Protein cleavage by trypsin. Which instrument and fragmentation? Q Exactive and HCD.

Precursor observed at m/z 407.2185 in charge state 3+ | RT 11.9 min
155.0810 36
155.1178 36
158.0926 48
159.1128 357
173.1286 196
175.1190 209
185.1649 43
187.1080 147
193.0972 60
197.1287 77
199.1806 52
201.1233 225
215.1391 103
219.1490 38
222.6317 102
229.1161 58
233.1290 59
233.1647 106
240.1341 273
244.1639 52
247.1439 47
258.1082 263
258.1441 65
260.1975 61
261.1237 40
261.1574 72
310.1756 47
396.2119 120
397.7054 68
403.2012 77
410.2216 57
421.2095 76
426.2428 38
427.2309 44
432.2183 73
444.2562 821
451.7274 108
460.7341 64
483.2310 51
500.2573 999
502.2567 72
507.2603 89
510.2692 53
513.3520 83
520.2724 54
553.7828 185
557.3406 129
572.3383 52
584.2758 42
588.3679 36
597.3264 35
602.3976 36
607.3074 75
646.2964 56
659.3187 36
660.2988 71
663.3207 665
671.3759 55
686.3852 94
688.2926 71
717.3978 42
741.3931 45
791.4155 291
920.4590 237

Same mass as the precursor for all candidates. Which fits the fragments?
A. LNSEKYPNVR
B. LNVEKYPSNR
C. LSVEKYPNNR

Choice C (LSVEKYPNNR).

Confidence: 99%
Fragment ions:
| m/z | ion |
|---|---|
| 500.2573 | y4 |
| 663.3207 | y5 |
| 159.1128 | internal SV-CO |
| 791.4155 | y6 |
| 240.1341 | internal EK-H2O |
| 920.4590 | y7 |
| 201.1233 | b2 |
| 175.1190 | y1 |
| 173.1286 | a2 |
| 553.7828 | y9++ |
| 187.1080 | internal SV |
| 396.2119 | y6++ |
| 451.7274 | y7-H2O++ |
| 403.2012 | y3 |
| 421.2095 | internal EKY |
| 258.1441 | internal EK |
| 460.7341 | y7++ |
| 233.1290 | internal YP-CO |
| 229.1161 | internal VE |
| 646.2964 | y5-NH3 |
| 520.2724 | internal VEKY |
| 510.2692 | y8++ |
| 483.2310 | y4-NH3 |
| 158.0926 | y1-NH3 |
| 261.1237 | internal YP |